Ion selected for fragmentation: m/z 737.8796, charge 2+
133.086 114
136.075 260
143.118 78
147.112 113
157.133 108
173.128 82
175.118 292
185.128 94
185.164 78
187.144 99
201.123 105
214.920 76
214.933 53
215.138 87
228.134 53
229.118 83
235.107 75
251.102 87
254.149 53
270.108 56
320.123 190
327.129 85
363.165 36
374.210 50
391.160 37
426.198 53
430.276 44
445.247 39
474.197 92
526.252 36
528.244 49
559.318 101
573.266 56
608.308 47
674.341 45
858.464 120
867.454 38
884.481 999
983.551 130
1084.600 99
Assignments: 175.118 (y1); 430.276 (y4); 559.318 (y5); 674.341 (y6); 884.481 (y8); 983.551 (y9); 1084.600 (y10); 320.123 (b3); 391.160 (b4); 867.454 (y8-NH3); 474.197 (b5-H2O); 573.266 (b6-H2O); 363.165 (a4); 157.133 (internal AL-CO); 173.128 (internal TV-CO); 185.128 (internal AL); 201.123 (internal TV); 229.118 (internal LD); 526.252 (internal PLDEA)
Peptide candidates:
1) FGDATVPLDEALAR, confident, 99%
PTMs: none
Formula: C65H103N17O22
Calculated monoisotopic mass: 1473.7464 Da
Mass error: -1.2 ppm
Bonds covered: 8 of 13
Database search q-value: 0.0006
Measured neutral mass: 1473.745 Da
Stretches of unproven order: F1-D3, P7-L8, A11-A13

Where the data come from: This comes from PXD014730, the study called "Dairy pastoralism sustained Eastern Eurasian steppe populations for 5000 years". The proteins underwent trypsin digestion. Instrument = Q Exactive.